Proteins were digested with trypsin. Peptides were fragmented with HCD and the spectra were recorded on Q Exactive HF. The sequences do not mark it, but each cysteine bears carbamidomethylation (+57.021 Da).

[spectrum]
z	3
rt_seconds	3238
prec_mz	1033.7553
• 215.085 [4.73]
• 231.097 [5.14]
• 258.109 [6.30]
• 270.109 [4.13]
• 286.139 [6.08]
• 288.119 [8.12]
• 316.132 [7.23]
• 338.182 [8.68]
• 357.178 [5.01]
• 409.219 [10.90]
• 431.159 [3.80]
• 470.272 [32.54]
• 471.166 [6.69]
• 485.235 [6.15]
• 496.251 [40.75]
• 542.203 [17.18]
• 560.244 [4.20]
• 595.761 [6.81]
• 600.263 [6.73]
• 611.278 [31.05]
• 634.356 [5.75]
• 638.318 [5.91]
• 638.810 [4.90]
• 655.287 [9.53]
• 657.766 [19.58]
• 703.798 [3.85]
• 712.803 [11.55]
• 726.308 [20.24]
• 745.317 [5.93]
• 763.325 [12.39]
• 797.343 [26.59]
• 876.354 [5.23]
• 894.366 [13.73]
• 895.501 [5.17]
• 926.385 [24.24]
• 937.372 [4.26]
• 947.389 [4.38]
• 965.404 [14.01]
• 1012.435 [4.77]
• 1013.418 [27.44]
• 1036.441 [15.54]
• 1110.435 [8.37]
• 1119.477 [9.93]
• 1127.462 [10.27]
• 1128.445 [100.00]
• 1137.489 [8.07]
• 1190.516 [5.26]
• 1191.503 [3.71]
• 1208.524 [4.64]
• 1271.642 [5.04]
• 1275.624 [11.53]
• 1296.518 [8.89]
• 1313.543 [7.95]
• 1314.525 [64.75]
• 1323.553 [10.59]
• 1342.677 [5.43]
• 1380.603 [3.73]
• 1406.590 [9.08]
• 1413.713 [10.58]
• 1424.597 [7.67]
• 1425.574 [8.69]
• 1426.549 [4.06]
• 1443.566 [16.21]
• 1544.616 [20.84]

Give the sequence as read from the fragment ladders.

With m/z 1033.7553 and charge 3+, the precursor has a neutral mass of 3098.244 Da.

y ladder, read from the C-terminal end, beginning with water plus a proton (19.018):
y2 338.182: +319.164 = tentatively R + Y, order unknown
y3 409.219: +71.037 = A
y4 496.251: +87.032 = S
y5 611.278: +115.027 = tentatively D
y6 726.308: +115.030 = D
y7 797.343: +71.035 = A
y8 926.385: +129.042 = E
y9 1013.418: +87.033 = S
y10 1128.445: +115.027 = tentatively D
y11 1314.525: +186.080 = W
y12 1443.566: +129.041 = E
y13 1544.616: +101.050 = T
Step from the final y ion to the whole peptide (MH+): 1554.64 = a gap that this step does not resolve

Beginning at a proton (1.007), read the b ions from the N-terminus:
b? 286.139: +285.132 = tentatively E + R, or V + W, order unknown
b? 357.178: +71.039 = A
b? 485.235: +128.057 = tentatively Q, or A + G, order unknown
b? 600.263: +115.028 = D
b? 763.325: +163.062 = Y
b? 894.366: +131.041 = M
b? 965.404: +71.038 = A
b? 1036.441: +71.037 = A
b? 1137.489: +101.048 = T
b? 1208.524: +71.035 = A
b? 1323.553: +115.029 = D
b? 1424.597: +101.044 = T

Given the precursor mass, the b ion at 1424.597 and the y ion at 1544.616 break bonds that are 131.05 apart: M

The steps fix <gap 285.132>A<gap 128.057>DYMAATADTMTEW<gap 115.027>SEAD<gap 115.027>SA<gap 319.164>, where a mass stands for residues that they leave open.

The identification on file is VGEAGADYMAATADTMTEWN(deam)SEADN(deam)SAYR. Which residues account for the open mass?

VGE accounts for the 285.132 gap (calc. 285.132).
GA accounts for the 128.057 gap (calc. 128.059).
N(deam) accounts for the 115.027 gap (calc. 115.027).
N(deam) accounts for the 115.027 gap (calc. 115.027).
YR accounts for the 319.164 gap (calc. 319.164).
Calculated mass 3098.239 Da; observed 3098.244 Da.

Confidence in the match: very strong
Ions assigned: 231.10 -> int(TE), 258.11 -> int(GEA), 270.11 -> int(TAD-H2O), 286.14 -> b_3, 288.12 -> int(TAD), 316.13 -> int(EW), 338.18 -> y_2, 357.18 -> b_4, 409.22 -> y_3, 431.16 -> int(EWN(deam)), 485.24 -> b_6, 496.25 -> y_4, 600.26 -> b_7, 611.28 -> y_5, 657.77 -> y_11(2+), 726.31 -> y_6, 745.32 -> b_8-H2O, 763.33 -> b_8, 797.34 -> y_7, 876.35 -> b_9-H2O, 894.37 -> b_9, 926.39 -> y_8, 937.37 -> y_16-H2O(2+), 947.39 -> b_10-H2O, 965.40 -> b_10, 1013.42 -> y_9, 1036.44 -> b_11, 1110.44 -> y_10-H2O, 1119.48 -> b_12-H2O, 1128.45 -> y_10, 1137.49 -> b_12, 1190.52 -> b_13-H2O, 1208.52 -> b_13, 1296.52 -> y_11-H2O, 1314.53 -> y_11, 1323.55 -> b_14, 1406.59 -> b_15-H2O, 1424.60 -> b_15, 1426.55 -> y_12-NH3, 1443.57 -> y_12, 1544.62 -> y_13